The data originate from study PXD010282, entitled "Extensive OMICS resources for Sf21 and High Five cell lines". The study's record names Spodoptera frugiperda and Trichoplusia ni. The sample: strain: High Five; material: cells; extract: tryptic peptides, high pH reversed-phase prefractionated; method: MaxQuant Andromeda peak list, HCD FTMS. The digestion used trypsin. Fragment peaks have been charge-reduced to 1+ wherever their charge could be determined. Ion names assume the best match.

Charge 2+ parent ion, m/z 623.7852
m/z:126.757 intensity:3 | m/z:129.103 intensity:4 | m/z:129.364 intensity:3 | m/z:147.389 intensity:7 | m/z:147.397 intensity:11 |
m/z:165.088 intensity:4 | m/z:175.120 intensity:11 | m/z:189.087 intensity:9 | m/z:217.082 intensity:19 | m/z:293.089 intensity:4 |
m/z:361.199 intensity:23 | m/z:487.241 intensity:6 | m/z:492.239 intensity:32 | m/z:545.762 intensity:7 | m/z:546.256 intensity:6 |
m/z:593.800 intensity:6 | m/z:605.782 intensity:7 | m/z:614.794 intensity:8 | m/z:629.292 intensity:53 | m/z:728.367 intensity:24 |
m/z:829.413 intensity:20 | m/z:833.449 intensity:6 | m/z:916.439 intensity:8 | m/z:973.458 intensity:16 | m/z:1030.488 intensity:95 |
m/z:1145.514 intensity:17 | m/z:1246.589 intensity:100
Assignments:
* 175.120 = y1
* 361.199 = y2
* 492.239 = y3
* 629.292 = y4
* 728.367 = y5
* 829.413 = y6
* 916.439 = y7
* 973.458 = y8
* 487.241 = y8 2+
* 1030.488 = y9
* 1145.514 = y10
* 217.082 = b2
* 189.087 = a2
ID: TDGGSTVHMWR
P(correct): 99%
Other possibilities: nothing close
Elemental formula: C52H79N17O17S | Error: -0.2 ppm | Neutral mass: 1245.556 Da